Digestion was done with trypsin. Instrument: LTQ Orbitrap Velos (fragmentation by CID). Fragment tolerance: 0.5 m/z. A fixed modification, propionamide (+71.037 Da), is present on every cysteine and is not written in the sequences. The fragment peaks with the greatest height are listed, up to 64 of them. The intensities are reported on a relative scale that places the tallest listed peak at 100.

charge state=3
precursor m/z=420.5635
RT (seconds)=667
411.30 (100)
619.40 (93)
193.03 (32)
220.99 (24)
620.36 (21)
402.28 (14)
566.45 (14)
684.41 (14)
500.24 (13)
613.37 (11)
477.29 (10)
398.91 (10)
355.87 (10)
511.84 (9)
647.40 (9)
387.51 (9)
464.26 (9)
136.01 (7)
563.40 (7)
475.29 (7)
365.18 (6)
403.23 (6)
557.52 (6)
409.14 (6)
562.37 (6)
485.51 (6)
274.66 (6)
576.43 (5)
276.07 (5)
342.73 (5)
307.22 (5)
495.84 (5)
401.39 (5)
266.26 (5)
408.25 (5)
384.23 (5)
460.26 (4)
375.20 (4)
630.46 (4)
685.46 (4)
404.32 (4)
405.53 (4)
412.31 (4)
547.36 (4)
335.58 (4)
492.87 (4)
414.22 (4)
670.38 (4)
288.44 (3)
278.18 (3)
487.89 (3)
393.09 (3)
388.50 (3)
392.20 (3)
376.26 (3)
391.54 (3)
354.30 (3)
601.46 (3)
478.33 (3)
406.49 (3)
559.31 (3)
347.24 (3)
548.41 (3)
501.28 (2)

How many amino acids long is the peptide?
11 residues long.

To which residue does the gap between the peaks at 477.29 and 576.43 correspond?
A residue mass of 99.07, that of valine (V), matches the observed gap of 99.14.

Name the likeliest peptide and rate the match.
KGQYVALSHEK, 0.99

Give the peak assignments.
500.24 = y4+ | 613.37 = y5+ | 307.22 = y5++ | 684.41 = y6+ | 342.73 = y6++ | 566.45 = y10++ | 477.29 = b4+ | 576.43 = b5+ | 647.40 = b6+ | 460.26 = b4-NH3+ | 478.33 = b4+ isotope | 501.28 = y4+ isotope | 685.46 = y6+ isotope

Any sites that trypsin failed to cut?
1 skipped, after K1.

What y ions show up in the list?
y4, y5, y6 and y10.

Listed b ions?
b4, b5 and b6.